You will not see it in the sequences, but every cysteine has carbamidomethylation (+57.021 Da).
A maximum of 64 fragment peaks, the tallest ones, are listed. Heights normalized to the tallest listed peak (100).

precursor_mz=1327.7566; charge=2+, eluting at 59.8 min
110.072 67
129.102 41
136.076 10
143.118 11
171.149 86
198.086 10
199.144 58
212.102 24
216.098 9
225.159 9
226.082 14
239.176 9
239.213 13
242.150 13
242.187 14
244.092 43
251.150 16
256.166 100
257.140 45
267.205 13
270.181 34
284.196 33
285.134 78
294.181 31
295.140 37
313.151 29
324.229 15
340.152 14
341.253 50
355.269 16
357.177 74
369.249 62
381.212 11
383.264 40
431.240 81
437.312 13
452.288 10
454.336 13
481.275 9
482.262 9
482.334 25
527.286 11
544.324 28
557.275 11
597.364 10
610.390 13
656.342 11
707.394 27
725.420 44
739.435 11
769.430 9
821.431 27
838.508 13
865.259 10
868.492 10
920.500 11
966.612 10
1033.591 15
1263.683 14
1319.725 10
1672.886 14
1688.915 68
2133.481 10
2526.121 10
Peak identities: 294.181 [y_2], 431.240 [y_3], 544.324 [y_4], 707.394 [y_5], 821.431 [y_6], 920.500 [y_7], 1033.591 [y_8], 1263.683 [y_10], 1688.915 [y_14], 199.144 [b_2], 256.166 [b_3], 369.249 [b_4], 482.334 [b_5], 610.390 [b_6], 725.420 [b_7], 838.508 [b_8], 129.102 [y_1-H2O], 171.149 [a_2], 341.253 [a_4], 454.336 [a_5], 198.086 [int(NT-H2O)], 212.102 [int(PN)], 216.098 [int(NT)], 242.150 [int(IQ)], 242.187 [int(LK)], 244.092 [int(QD)], 251.150 [int(IH)], 257.140 [int(HF-CO)], 270.181 [int(VGL)], 284.196 [int(GLI)], 285.134 [int(HF)], 295.140 [int(PNT-H2O)], 313.151 [int(PNT)], 357.177 [int(IQD)], 383.264 [int(VGLI)], 557.275 [int(PNTIM)], 656.342 [int(PNTIMV)], 110.072 [immonium H], 136.076 [immonium Y]
Candidate: VVGLIQDLKPNTIMVLVNYIHFK
Certainty: 0.99
Runners-up: -
Elemental formula: C125H204N30O31S
Error: -1.6 ppm
Share of listed intensity explained: 83%
Protein: Thyroxine-binding globulin (SERPINA7, P05543)
Position in protein: 185-207
Organism: Homo sapiens
Observed mass: 2653.499 Da

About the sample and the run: Origin (species): Homo sapiens. Enzymatic digestion was performed using trypsin. Fragmentation | HCD.